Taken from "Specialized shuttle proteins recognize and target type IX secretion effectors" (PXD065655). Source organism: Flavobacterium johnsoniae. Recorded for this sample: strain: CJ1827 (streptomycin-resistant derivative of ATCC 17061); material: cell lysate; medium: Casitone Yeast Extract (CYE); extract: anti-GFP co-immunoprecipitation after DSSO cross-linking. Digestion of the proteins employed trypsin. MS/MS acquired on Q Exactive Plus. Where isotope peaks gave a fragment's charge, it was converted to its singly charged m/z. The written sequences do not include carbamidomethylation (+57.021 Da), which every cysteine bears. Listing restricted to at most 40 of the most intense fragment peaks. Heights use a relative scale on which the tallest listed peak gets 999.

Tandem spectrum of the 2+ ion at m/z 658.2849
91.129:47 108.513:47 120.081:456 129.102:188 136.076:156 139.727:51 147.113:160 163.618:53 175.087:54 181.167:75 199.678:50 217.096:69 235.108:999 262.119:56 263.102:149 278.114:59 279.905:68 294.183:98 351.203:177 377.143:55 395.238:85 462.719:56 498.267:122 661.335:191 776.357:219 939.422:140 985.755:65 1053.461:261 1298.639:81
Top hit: DFNYDYFGFK
Estimated confidence: very strong, 99%
Other possibilities: none close
Molecular formula: C65H78N12O18 | Calculated mass: 1314.5557 Da | Precursor error: -0.3 ppm | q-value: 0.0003
Fragment annotation: {"y1": 147.113, "y2": 294.183, "y3": 351.203, "y4": 498.267, "y5": 661.335, "y6": 776.357, "y7": 939.422, "y8": 1053.461, "b2": 263.102, "b3": 377.143, "y1-H2O": 129.102, "a2": 235.108, "int. FN": 262.119, "int. NY": 278.114, "imm F": 120.081, "imm Y": 136.076}